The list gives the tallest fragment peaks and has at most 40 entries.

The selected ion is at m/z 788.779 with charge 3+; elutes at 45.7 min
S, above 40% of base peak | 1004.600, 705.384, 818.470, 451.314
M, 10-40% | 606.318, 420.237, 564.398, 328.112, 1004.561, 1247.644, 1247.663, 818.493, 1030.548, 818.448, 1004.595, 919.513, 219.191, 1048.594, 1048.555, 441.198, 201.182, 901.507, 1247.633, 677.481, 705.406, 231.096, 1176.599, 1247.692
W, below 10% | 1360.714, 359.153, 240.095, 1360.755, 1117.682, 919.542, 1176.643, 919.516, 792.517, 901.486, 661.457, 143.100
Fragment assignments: 451.314 [y1+ +K[iTRAQ8plex]] | 564.398 [y2+ +L] | 677.481 [y3+ +L] | 792.517 [y4+ +D] | 1004.595 [y6+ +PN[Deamidated]] | 1117.682 [y7+ +L] | 420.237 [b1+ +[iTRAQ8plex]-D] | 606.318 [b2+ +W] | 705.384 [b3+ +V] | 818.470 [b4+ +L] | 919.516 [b5+ +T] | 1048.555 [b6+ +E] | 1176.599 [b7+ +Q] | 1247.663 [b8+ +A] | 1360.755 [b9+ +L] | 901.507 [b5-H2O+] | 1030.548 [b6-H2O+] | 231.096 [internal-TE] | 328.112 [internal-PN[Deamidated]D] | 359.153 [internal-TEQ] | 441.198 [internal-LPN[Deamidated]D]
Proposed peptides: {"[iTRAQ8plex]-DWVLTEQALPN[Deamidated]DLLK[iTRAQ8plex]": "95%"}
Modifications: an iTRAQ 8-plex tag on the N-terminus, deamidation on N11 and an iTRAQ 8-plex tag on K15 | Formula: C94[13C]14H174N24[15N]2O32 | Theoretical neutral mass: 2363.3198 Da | Cleavages seen: 13 of 14 | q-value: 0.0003 | Measured neutral mass: 2363.315 Da

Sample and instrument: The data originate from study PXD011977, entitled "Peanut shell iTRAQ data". The sample was obtained from Arachis hypogaea. Sample conditions: run type: fraction series; material: shell; extract: high-pH reversed-phase peptide fraction; itraq channels: mixed treatment conditions. Enzyme: trypsin. Measurements were performed with TripleTOF 5600 as the instrument.